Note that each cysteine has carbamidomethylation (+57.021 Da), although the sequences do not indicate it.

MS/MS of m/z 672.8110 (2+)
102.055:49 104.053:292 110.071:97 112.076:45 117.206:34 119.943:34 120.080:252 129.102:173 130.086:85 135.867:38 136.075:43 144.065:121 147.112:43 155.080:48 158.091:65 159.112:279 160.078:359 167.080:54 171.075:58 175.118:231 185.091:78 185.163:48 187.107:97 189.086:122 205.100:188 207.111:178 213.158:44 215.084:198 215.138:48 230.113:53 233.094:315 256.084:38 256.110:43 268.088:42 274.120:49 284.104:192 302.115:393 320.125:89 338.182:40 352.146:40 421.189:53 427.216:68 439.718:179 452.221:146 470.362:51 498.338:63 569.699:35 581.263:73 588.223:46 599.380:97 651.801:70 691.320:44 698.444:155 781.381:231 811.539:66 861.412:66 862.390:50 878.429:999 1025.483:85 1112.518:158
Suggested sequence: MTSFPSLENYR
Reliability: 99%
Close rivals: none close
Formula: C59H89N15O19S | Precursor error: -7.8 ppm | Intensity explained: 58% | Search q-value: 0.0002 | Taxon: Nitrospira moscoviensis | Stretches of unproven order: M1-T2, S6-L7
Fragment ions: 878.43 -> y7 | 302.12 -> b3-H2O | 233.09 -> b2 | 104.05 -> imm M | 120.08 -> imm F | 175.12 -> y1 | 781.38 -> y6 | 215.08 -> b2-H2O | 205.10 -> a2 | 439.72 -> y7^2 | 1112.52 -> y9 | 452.22 -> y3 | 189.09 -> int. TS | 320.13 -> b3 | 185.09 -> int. PS | 581.26 -> y4 | 427.22 -> int. PSLE | 158.09 -> y1-NH3 | 171.08 -> int. TS-H2O | 167.08 -> int. PS-H2O | 102.06 -> imm E | 136.08 -> imm Y | 338.18 -> y2

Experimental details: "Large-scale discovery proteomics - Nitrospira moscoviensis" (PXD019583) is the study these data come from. The sample was prepared from Nitrospira moscoviensis. Sample conditions: run type: fraction series; strain: M-1; genome: NZ_CP011801.1; material: cells; medium: NOB mineral salts medium with nitrite; setting: membrane bioreactor, steady state; extract: soluble protein fraction, high pH reversed-phase fractionated; fraction: high pH fraction 5. The digestion used trypsin. Instrument used: Q Exactive.